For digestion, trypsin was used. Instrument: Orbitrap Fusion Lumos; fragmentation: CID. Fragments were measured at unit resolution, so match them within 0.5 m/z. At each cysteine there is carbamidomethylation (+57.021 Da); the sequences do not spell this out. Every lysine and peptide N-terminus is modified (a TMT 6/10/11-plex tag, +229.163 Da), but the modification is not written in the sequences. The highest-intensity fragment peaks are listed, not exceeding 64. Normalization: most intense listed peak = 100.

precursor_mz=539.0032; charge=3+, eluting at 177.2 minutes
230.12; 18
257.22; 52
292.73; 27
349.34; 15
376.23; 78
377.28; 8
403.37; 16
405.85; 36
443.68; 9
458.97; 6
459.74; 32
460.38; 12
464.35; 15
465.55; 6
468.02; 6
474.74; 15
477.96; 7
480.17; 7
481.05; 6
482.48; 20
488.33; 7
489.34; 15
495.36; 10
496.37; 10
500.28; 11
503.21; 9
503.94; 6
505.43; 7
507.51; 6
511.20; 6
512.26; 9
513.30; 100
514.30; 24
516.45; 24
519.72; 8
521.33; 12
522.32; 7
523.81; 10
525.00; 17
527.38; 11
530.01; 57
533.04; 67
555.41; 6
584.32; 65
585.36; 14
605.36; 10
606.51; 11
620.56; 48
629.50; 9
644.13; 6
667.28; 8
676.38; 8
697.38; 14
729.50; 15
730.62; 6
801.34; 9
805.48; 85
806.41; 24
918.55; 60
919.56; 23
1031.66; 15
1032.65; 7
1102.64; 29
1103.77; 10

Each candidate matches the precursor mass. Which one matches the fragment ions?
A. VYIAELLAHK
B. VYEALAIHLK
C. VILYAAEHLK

A, peptide VYIAELLAHK. b and y ions with a match: 17 for A, 6 for B and 5 for C.

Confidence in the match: 99%
Annotated peaks: y2^2 = 257.22, y3^2 = 292.73, y4^2 = 349.34, y1 = 376.23, y1 13C = 377.28, b5^2 = 403.37, y5^2 = 405.85, b6^2 = 459.74, a2 = 464.35, y2-18 = 495.36, b7-18^2 = 507.51, y2 = 513.30, y2 13C = 514.30, b7^2 = 516.45, precursor-18^3 = 533.04, y3 = 584.32, y3 13C = 585.36, b3 = 605.36, b9^2 = 620.56, y9^2 = 644.13, b4 = 676.38, y4 = 697.38, b5 = 805.48, b5 13C = 806.41, b6 = 918.55, b6 13C = 919.56, b7 = 1031.66, b7 13C = 1032.65, b8 = 1102.64, b8 13C = 1103.77